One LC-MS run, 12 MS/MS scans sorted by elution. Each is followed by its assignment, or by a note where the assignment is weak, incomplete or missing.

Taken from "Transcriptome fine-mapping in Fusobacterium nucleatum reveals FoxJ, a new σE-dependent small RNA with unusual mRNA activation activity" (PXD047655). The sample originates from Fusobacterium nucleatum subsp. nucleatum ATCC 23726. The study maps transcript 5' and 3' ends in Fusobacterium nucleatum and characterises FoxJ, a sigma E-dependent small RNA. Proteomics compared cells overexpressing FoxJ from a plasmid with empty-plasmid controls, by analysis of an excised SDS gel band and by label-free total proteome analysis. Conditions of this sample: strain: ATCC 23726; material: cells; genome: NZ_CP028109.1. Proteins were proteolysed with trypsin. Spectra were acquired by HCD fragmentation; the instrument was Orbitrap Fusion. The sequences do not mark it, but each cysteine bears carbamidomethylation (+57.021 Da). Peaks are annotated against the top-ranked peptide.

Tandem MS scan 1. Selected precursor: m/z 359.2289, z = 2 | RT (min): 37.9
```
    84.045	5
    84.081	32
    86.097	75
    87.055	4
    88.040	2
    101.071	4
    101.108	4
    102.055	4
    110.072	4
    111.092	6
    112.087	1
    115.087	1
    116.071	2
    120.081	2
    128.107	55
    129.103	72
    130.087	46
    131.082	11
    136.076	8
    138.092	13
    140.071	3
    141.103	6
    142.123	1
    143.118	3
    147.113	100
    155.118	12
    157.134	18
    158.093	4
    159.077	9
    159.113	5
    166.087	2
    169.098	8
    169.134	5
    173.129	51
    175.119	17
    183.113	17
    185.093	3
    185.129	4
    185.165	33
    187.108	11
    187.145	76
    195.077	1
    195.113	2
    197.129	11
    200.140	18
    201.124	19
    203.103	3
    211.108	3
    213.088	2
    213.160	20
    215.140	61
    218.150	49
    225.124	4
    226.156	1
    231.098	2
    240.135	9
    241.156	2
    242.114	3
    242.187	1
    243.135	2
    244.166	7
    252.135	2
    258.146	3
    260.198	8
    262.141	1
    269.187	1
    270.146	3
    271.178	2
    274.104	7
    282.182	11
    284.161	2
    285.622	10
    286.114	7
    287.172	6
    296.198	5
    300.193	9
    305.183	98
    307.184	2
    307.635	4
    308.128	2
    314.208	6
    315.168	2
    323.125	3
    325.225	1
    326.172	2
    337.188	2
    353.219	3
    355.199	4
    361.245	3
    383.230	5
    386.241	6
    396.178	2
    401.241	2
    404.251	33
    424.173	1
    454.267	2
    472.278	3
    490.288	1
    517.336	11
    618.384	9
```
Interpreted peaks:
147.11 y1 +K
218.15 y2 +A
305.18 y3 +S
404.25 y4 +V
517.34 y5 +L
618.38 y6 +T
201.12 b2 +VT
314.21 b3 +L
129.10 y1-H2O
130.09 y1-NH3
200.14 y2-H2O
287.17 y3-H2O
386.24 y4-H2O
183.11 b2-H2O
296.20 b3-H2O
173.13 a2
131.08 int. SA-CO
159.08 int. SA
159.11 int. VS-CO
169.10 int. VS-H2O
185.17 int. LV-CO
187.11 int. VS
187.15 int. TL-CO
197.13 int. TL-H2O
213.16 int. LV
215.14 int. TL
240.14 int. VSA-H2O
258.15 int. VSA
282.18 int. LVS-H2O
300.19 int. LVS
401.24 int. TLVS
84.08 immonium K-NH3
86.10 immonium L/I
101.11 immonium K
Sequences that fit:
#1 VTLVSAK (prob. 95%)
Molecular formula: C32H60N8O10; Theoretical neutral mass: 716.4432 Da; Precursor error: +0.0 ppm; Neutral mass: 716.443 Da

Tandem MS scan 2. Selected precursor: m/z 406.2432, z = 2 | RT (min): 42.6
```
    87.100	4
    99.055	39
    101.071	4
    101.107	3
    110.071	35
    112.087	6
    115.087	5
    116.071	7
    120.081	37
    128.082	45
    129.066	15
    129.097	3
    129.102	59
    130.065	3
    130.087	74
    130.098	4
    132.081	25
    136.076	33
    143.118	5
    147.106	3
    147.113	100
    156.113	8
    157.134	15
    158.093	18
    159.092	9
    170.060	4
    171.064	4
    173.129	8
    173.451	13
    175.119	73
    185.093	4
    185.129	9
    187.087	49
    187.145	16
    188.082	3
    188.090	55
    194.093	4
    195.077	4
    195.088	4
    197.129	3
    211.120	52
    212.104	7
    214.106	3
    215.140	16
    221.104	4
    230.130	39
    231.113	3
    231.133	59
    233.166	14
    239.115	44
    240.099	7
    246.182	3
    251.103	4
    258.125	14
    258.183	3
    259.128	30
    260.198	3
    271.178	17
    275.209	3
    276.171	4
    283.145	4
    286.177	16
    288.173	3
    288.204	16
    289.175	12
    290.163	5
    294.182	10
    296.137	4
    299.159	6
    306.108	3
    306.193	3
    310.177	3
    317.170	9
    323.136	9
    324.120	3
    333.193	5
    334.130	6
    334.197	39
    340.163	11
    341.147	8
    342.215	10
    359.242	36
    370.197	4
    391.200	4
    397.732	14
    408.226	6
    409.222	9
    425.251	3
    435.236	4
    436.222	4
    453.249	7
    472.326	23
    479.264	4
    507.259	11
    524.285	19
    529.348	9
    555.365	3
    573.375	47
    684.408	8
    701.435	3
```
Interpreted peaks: none made
Sequences that fit: no peptide assigned
Neutral mass: 810.472 Da

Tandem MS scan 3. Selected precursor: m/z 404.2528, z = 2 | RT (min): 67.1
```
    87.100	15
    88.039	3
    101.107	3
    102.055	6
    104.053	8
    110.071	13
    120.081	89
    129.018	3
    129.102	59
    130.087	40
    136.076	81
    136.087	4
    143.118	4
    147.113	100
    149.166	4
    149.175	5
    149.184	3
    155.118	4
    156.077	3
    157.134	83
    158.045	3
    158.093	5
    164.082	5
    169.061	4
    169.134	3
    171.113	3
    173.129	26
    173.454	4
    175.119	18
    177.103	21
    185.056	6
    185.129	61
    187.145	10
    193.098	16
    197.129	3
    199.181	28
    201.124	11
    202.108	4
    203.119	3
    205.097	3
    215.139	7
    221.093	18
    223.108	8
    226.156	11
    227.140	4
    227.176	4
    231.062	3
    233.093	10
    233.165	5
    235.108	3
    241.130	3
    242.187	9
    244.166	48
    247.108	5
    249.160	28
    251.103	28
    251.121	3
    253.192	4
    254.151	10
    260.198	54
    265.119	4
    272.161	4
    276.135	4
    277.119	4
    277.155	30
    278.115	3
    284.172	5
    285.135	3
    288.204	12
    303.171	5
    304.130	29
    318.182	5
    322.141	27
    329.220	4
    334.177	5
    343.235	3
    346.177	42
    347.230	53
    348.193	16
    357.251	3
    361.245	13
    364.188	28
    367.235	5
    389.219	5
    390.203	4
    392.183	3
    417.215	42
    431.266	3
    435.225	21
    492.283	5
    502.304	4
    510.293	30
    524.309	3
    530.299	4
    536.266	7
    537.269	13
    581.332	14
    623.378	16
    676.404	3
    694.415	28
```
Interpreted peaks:
147.11 y1 +K
260.20 y2 +I
347.23 y3 +S
510.29 y4 +Y
623.38 y5 +L
694.42 y6 +A
185.13 b2 +IA
129.10 y1-H2O
130.09 y1-NH3
242.19 y2-H2O
329.22 y3-H2O
492.28 y4-H2O
676.40 y6-H2O
530.30 b5-H2O
157.13 a2
346.18 int. LYS-H2O
348.19 int. ALY
364.19 int. LYS
435.23 int. ALYS
101.11 immonium K
136.08 immonium Y
Sequences that fit:
#1 IALYSIK (prob. 95%)
Molecular formula: C39H66N8O10; Theoretical neutral mass: 806.4902 Da; Precursor error: +1.1 ppm; Neutral mass: 806.491 Da

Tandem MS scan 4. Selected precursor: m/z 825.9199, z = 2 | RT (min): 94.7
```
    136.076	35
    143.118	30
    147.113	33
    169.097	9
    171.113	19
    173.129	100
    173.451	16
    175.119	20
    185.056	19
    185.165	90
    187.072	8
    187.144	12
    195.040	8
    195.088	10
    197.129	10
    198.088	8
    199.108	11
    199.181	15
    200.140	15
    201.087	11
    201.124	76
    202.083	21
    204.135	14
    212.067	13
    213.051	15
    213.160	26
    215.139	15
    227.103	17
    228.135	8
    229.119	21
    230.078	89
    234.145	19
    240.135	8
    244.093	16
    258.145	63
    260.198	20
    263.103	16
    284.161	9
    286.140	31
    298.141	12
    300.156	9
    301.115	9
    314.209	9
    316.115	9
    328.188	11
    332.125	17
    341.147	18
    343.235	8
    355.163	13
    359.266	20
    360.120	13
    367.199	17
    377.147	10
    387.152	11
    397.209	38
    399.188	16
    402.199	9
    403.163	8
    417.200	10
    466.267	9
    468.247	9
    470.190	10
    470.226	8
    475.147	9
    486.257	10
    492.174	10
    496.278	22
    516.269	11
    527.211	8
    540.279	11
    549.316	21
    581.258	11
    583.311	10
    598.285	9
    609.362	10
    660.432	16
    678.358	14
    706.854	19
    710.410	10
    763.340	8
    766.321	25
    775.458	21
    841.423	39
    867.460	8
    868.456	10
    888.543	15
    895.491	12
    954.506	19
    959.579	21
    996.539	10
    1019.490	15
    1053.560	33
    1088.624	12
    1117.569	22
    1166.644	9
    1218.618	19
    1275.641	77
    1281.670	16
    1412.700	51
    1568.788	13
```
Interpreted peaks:
147.11 y1 +K
260.20 y2 +I
359.27 y3 +V
660.43 y6 +TSI
775.46 y7 +D
888.54 y8 +I
959.58 y9 +A
1088.62 y10 +E
230.08 b2 +DN
377.15 b3 +F
492.17 b4 +D
212.07 b2-H2O
213.05 b2-NH3
360.12 b3-NH3
475.15 b4-NH3
202.08 a2
Sequences that fit:
#1 DNFDAEAIDTSIVIK (prob. 90%)
Molecular formula: C72H115N17O27; Theoretical neutral mass: 1649.8148 Da; Precursor error: +6.3 ppm; Neutral mass: 1649.825 Da
Another precursor seems to contribute: MYRDAEPTQSVLTITSNVVYGK [z=3] - y2 204.14, y3 367.20, y4 466.27, b6 766.32, y8 867.46

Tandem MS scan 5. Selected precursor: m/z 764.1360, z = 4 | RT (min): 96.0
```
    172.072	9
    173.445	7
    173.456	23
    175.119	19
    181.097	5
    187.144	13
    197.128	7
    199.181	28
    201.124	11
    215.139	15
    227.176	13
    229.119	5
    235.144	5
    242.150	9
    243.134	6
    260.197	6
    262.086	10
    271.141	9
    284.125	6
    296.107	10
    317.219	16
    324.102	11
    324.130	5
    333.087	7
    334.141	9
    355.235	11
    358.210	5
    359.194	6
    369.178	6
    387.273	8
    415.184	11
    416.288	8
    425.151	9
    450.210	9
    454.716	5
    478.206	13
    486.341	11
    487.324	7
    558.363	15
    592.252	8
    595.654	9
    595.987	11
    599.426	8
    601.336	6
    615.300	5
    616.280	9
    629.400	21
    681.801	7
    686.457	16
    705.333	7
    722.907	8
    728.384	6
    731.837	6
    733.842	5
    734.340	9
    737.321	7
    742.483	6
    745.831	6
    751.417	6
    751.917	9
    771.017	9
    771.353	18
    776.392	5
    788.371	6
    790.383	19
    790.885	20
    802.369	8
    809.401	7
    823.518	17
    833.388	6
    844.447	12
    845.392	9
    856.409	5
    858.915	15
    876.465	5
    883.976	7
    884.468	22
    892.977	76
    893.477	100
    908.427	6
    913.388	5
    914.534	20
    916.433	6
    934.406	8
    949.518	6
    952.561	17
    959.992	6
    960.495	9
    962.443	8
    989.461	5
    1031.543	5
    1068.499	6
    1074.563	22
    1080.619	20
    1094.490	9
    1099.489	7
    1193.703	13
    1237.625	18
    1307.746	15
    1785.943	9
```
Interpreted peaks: none made
Sequences that fit: none found
Neutral mass: 3052.515 Da

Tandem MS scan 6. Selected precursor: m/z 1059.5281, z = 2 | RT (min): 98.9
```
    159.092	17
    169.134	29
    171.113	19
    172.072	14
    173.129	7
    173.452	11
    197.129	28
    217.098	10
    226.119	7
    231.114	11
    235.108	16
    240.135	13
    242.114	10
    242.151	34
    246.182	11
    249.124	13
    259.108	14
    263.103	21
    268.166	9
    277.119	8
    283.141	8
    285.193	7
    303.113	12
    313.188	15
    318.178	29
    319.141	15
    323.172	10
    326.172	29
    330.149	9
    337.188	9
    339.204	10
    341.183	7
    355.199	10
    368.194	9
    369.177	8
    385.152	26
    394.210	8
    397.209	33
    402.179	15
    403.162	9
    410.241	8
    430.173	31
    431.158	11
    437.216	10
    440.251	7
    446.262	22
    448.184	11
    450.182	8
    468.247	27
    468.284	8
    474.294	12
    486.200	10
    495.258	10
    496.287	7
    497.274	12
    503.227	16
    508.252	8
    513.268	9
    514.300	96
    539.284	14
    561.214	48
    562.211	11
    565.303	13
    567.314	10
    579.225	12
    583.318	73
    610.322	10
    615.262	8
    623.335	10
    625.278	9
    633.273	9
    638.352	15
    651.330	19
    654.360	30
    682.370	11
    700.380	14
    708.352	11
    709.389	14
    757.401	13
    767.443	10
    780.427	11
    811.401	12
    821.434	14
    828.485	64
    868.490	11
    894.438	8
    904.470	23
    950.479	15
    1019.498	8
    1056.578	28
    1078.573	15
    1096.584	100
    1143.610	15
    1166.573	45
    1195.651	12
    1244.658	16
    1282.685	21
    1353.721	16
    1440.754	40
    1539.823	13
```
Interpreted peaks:
446.26 y4
583.32 y5 +H
654.36 y6 +A
767.44 y7 +L
868.49 y8 +T
1096.58 y10 +PM
1195.65 y11 +V
1282.69 y12 +S
1353.72 y13 +A
1440.75 y14 +S
1539.82 y15 +V
277.12 b2 +EF
448.18 b4 +GN
579.23 b5 +M
1078.57 y10-H2O
259.11 b2-H2O
430.17 b4-H2O
431.16 b4-NH3
561.21 b5-H2O
249.12 a2
303.11 int. GNM
319.14 int. FGN
330.15 int. PMT
355.20 int. ASVP
402.18 int. GNMV
437.22 int. HGLE
450.18 int. FGNM
651.33 int. PMTLAH
Sequences that fit:
#1 EFGNMVSASVPMTLAHGLEK (prob. 90%)
Molecular formula: C92H148N24O29S2; Theoretical neutral mass: 2117.0285 Da; Precursor error: +6.2 ppm; Neutral mass: 2117.042 Da

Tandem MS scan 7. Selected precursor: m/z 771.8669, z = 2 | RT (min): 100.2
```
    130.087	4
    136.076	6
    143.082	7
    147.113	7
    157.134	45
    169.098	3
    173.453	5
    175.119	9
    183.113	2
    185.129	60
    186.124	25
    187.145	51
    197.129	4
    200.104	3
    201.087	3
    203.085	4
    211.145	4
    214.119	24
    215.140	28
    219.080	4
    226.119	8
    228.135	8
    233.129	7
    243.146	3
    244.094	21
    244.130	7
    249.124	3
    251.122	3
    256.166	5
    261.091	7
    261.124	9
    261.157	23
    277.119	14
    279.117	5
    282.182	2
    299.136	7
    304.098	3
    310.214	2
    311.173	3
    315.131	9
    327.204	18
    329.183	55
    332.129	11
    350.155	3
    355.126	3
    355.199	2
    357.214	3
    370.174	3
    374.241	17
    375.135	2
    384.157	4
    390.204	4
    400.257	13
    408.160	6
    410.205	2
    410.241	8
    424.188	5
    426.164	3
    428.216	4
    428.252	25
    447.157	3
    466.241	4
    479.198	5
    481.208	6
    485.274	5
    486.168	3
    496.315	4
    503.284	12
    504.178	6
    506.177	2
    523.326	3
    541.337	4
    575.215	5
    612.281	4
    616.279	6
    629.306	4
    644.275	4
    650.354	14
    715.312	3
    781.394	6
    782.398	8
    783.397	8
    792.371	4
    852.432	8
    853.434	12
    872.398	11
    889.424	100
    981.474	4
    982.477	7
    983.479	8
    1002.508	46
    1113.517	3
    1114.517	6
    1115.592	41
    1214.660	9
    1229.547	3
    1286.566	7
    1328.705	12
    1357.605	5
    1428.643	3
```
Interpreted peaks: none made
Sequences that fit: unassigned
Neutral mass: 1541.719 Da
Seems to contain ions of: TINVIIPYYGYAR [z=2] - y1 175.12, b2 215.14, b3 329.18, b4 428.25, y4 466.24, b5 541.34, y5 629.31, y6 792.37, y7 889.42, y8 1002.51, y9 1115.59, y10 1214.66, y11 1328.71

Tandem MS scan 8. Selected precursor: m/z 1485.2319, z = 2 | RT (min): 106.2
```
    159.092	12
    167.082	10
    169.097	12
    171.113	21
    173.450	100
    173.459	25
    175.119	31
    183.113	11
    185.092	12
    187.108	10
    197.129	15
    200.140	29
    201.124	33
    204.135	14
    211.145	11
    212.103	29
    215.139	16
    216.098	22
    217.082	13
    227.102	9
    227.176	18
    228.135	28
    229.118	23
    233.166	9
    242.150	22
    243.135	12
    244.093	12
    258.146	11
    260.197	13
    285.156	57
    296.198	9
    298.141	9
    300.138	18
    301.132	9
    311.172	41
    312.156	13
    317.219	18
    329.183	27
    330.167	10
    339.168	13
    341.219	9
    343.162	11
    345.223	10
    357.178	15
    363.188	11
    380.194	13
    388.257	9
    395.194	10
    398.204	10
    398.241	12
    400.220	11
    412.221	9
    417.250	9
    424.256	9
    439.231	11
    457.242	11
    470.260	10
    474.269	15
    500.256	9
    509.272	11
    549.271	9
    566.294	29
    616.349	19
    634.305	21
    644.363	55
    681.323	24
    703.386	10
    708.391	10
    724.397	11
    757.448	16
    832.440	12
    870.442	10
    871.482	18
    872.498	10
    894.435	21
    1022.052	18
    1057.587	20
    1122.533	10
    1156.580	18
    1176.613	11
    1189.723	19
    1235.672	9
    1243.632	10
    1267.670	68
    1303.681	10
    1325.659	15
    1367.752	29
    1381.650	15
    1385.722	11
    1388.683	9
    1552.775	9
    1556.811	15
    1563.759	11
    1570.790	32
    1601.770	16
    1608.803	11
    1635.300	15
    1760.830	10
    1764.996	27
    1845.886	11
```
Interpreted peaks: none made
Sequences that fit: no confident match
Neutral mass: 2968.449 Da

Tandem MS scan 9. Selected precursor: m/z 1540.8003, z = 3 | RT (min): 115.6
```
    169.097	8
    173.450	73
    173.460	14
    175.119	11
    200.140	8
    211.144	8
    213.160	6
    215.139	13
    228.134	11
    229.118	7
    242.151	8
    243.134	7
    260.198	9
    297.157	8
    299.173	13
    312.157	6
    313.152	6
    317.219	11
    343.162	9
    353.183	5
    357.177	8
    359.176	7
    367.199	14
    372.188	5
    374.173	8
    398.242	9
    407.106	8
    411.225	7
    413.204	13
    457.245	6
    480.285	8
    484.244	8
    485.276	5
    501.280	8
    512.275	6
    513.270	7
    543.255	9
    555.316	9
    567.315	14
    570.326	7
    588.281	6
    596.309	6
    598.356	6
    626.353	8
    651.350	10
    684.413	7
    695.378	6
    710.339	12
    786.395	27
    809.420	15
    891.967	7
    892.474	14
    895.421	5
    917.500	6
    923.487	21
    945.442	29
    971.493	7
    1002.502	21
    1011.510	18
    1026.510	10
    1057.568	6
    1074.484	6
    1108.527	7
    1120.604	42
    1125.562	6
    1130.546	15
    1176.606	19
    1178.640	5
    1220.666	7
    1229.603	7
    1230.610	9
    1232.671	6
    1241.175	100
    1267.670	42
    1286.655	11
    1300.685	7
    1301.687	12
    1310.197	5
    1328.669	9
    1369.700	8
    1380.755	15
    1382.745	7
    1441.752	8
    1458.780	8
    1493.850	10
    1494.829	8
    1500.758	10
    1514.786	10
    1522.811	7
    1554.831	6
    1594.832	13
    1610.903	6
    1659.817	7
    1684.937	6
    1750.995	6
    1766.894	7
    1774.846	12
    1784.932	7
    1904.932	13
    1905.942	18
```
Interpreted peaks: none made
Sequences that fit: no reliable match
Neutral mass: 4619.379 Da

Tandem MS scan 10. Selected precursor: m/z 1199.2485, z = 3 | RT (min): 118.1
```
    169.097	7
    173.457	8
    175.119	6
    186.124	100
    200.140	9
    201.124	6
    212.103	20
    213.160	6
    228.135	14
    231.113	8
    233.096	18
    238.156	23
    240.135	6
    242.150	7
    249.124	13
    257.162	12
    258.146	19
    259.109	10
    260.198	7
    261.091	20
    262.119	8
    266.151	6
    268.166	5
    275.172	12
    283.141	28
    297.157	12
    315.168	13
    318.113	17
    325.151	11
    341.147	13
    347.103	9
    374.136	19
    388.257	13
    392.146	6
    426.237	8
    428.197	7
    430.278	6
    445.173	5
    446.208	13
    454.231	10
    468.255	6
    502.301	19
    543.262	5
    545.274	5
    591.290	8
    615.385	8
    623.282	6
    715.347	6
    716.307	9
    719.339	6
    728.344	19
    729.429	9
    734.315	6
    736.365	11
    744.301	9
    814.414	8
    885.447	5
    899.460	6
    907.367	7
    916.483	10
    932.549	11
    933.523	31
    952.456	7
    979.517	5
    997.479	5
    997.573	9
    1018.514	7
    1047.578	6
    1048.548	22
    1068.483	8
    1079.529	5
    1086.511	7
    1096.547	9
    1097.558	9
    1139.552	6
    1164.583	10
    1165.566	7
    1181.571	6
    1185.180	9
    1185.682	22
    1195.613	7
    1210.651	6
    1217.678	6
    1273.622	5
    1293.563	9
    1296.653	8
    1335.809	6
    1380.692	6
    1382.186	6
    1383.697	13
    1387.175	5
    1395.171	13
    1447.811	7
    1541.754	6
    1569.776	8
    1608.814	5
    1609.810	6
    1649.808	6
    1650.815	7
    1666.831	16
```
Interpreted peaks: none made
Sequences that fit: no reliable match
Neutral mass: 3594.724 Da

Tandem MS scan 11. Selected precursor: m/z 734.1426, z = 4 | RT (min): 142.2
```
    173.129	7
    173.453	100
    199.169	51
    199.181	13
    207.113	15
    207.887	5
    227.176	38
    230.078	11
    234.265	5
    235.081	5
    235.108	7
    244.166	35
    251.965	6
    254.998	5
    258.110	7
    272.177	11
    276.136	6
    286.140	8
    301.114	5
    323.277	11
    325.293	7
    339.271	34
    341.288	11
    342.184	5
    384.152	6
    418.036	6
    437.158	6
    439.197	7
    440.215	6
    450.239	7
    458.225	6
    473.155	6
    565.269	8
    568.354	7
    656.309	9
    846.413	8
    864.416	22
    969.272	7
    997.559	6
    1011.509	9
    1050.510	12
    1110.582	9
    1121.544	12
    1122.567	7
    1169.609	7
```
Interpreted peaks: none made
Sequences that fit: unknown
Neutral mass: 2932.541 Da

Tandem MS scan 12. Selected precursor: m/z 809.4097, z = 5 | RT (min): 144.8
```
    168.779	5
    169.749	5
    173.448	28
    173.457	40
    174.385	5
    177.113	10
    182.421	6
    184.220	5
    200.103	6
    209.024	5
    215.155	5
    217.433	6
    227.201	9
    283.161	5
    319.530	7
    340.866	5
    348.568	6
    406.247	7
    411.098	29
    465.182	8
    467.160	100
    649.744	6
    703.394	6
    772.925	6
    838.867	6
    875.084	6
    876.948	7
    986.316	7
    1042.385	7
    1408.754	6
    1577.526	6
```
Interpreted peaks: none made
Sequences that fit: no peptide assigned
Neutral mass: 4042.012 Da